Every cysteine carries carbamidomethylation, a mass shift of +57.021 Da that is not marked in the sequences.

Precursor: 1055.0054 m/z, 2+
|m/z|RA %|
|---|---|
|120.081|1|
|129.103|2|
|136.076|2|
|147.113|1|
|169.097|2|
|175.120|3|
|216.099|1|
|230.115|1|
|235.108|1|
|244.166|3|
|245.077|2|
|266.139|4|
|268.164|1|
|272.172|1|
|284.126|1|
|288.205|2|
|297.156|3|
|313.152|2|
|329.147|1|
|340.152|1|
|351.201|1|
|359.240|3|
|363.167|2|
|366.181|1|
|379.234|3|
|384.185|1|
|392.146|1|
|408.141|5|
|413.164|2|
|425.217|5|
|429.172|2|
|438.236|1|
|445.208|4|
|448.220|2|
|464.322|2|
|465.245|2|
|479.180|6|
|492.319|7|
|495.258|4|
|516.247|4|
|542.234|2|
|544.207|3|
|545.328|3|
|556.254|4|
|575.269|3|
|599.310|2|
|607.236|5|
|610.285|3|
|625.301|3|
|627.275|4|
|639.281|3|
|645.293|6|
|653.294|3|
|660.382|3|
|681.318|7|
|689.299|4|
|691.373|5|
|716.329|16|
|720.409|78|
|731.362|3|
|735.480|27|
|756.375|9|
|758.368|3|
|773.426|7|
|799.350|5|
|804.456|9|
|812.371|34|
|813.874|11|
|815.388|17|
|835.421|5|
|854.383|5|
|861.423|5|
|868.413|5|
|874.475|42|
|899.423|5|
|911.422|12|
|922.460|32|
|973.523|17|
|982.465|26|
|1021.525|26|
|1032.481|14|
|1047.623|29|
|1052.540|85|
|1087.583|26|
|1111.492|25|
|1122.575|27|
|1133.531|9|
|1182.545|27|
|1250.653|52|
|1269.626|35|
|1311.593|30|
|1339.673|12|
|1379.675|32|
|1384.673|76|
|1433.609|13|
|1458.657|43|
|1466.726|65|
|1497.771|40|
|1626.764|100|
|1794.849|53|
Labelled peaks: {"1626.764": "y16", "1794.849": "y18", "1458.657": "y14", "812.371": "y8", "1311.593": "y13", "1182.545": "y12", "982.465": "y10", "1111.492": "y11", "911.422": "y9", "813.874": "y16^2+", "681.318": "y7", "495.258": "y5", "445.208": "internal PAFE", "516.247": "internal PAFEA", "556.254": "y11^2+", "297.156": "b3-H2O", "610.285": "y6", "169.097": "b2-H2O", "465.245": "b5-H2O", "313.152": "internal SQP", "129.103": "y1-H2O", "438.236": "y4", "120.081": "immonium F", "351.201": "y3", "384.185": "internal SQPA", "147.113": "y1"}
Assignment: VSQPAPAFEAEAVMADGSFGK
ID confidence: very high
Mods: none; Calculated monoisotopic mass: 2107.9885 Da; Precursor error: +3.7 ppm; Explained intensity: 30%; Cleavages seen: 15 of 20; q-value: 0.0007; Termini: one end was not made by the enzyme; Order taken from the database: V1-Q3, P4-A5, P6-A7, F19-G20

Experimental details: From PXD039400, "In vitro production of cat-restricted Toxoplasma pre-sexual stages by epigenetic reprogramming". The study's record names Homo sapiens and Toxoplasma gondii RH. Experimental condition: strain: RH AP2XII-1 mAID / AP2XI-2 mAID; material: infected human foreskin fibroblast cells; genotype: AP2XII-1 and AP2XI-2 conditional double knockdown (auxin-inducible degron); treatment: indole-3-acetic acid (AP2 depletion); time: 48 h; medium: DMEM with 10% fetal bovine serum. Digestion: trypsin. Analysis was carried out on Q Exactive HF.